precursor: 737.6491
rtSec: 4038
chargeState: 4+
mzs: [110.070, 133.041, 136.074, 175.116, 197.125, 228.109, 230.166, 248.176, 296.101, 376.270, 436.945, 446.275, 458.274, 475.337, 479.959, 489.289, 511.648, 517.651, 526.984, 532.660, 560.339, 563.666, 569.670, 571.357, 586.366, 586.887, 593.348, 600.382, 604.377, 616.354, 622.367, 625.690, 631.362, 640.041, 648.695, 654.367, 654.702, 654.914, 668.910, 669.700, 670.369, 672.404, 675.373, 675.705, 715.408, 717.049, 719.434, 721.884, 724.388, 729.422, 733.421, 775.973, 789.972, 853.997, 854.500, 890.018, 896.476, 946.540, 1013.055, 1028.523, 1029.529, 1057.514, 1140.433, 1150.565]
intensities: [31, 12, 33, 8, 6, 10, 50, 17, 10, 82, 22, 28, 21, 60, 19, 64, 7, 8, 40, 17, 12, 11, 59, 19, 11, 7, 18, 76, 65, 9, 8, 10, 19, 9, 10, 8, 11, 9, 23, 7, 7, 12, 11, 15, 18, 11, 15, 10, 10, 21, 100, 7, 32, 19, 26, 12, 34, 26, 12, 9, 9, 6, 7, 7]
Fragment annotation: y1 +K(tmt) (376.270), y2 +V (475.337), y3 +E (604.377), y4 +E (733.421), y5 +Y (896.476), b1 +(tmt)-K(succ) (458.274), b2 +L (571.357), b3 +T (672.404), b4 +G (729.422), b6++ +IK(tmt) (600.382), b7++ +H (668.910), b7+++ (446.275), b8+++ +E (489.289), b9++ +L (789.972), b9+++ (526.984), b10++ +Q (853.997), b10+++ (569.670), b11+++ +A (593.348), b12++ +N (946.540), b12+++ (631.362), y3-H2O (586.366), y4-H2O (715.408), imm(H) (110.070), imm(C(cam)) (133.041), imm(Y) (136.074), whole tag (230.166), b10++ isotope (854.500)
Sequence: (tmt)-K(succ)LTGIK(tmt)HELQANC(cam)YEEVK(tmt) (confidence 90%)
Modified residues: a TMT 6/10/11-plex tag on the N-terminus, succinylation on K1, a TMT 6/10/11-plex tag on K6, carbamidomethylation on C13 and a TMT 6/10/11-plex tag on K18
Chemical formula: C122[13C]12H218N29[15N]3O39S
Calculated mass: 2946.6093 Da
Bond coverage: 16 of 17
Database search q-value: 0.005
Protein: Cofilin-1 (Cfl1, P18760)
Species: Mus musculus
Residues whose order the peaks leave open: I5-K6

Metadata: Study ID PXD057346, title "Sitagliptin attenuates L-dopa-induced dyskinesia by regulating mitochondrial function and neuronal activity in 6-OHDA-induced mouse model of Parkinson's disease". Organism: Mus musculus. Recorded for this sample: run type: fraction series; material: striatum; mixed conditions: vehicle + L-dopa and sitagliptin + L-dopa; fraction: fraction 03. The enzyme used for digestion was trypsin. The measurements used Orbitrap Exploris 240 as the mass spectrometer and HCD for fragmentation.